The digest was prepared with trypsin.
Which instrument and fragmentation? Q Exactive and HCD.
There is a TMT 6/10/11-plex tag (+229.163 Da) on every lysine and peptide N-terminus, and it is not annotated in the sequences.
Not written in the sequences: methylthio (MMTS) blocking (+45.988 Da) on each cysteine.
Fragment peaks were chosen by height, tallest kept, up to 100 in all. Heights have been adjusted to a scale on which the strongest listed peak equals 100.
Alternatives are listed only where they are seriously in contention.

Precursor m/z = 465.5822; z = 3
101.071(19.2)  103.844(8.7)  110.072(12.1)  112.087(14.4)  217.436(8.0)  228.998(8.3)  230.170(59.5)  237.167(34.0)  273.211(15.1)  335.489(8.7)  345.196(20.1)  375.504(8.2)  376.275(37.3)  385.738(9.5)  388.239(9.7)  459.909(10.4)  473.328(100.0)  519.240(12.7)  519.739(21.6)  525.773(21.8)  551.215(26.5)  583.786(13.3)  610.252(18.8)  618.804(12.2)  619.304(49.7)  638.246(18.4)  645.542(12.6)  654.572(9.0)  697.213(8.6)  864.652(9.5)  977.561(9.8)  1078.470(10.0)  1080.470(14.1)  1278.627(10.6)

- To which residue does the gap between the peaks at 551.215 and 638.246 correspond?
  The distance between the peaks is 87.031, which fits the residue mass of serine (S), 87.032.

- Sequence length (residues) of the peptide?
  8 amino acid residues.

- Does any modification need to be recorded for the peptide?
  No, nothing to report.

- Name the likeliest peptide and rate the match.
  DCGSQRPK (very strong)

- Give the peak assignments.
  y2 = 473.328, whole tag = 230.170, y1 = 376.275, y2++ = 237.167, b3 = 551.215, y7++ = 525.773, b1 = 345.196, imm Q = 101.071, a4 = 610.252, b4 = 638.246, imm R-NH3 = 112.087, prec-NH3+++ = 459.909

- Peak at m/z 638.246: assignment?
  What appears at m/z 638.246 is b4, namely the first 4 residues (DCGS), charge 1+.

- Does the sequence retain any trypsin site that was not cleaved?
  No.

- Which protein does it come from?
  PPARGC1 and ESRR induced regulator, muscle 1 (PERM1, G1TUY2), residues 635 to 642.